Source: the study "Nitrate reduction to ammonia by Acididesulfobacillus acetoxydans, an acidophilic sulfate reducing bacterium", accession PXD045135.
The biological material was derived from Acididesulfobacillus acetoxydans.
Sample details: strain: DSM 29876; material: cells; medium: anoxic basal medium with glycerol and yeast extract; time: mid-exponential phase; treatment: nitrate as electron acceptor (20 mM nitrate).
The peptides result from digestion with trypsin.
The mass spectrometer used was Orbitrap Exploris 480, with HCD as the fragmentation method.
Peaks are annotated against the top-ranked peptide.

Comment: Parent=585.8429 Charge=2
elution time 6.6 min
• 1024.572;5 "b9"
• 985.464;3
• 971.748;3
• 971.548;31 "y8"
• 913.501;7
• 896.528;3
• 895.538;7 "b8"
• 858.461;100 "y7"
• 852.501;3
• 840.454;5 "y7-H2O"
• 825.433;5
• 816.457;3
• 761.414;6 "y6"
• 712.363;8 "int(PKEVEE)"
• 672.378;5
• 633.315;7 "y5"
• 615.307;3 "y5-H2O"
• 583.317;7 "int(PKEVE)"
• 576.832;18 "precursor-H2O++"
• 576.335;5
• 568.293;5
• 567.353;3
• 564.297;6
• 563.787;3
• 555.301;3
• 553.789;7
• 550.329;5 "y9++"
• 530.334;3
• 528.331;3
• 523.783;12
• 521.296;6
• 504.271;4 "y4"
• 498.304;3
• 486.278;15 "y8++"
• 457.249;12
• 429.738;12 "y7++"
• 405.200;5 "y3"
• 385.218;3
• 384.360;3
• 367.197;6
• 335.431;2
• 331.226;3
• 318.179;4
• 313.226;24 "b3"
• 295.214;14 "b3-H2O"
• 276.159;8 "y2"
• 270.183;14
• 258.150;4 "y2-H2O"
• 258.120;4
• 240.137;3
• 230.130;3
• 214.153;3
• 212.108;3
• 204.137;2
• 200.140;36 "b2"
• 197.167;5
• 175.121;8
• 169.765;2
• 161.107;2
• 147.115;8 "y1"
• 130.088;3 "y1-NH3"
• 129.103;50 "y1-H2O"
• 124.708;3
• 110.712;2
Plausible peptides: {"AKLPKEVEEK": "high"}
PTMs: none
Formula: C52H91N13O17
Theoretical neutral mass: 1169.6656 Da
Error: +4.8 ppm
Intensity explained: 68%
Bond coverage: 9 of 9
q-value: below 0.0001
Protein: Lon protease (lon, A0A8S0WDQ5)
Protein positions: 258-267
Stretches of unproven order: none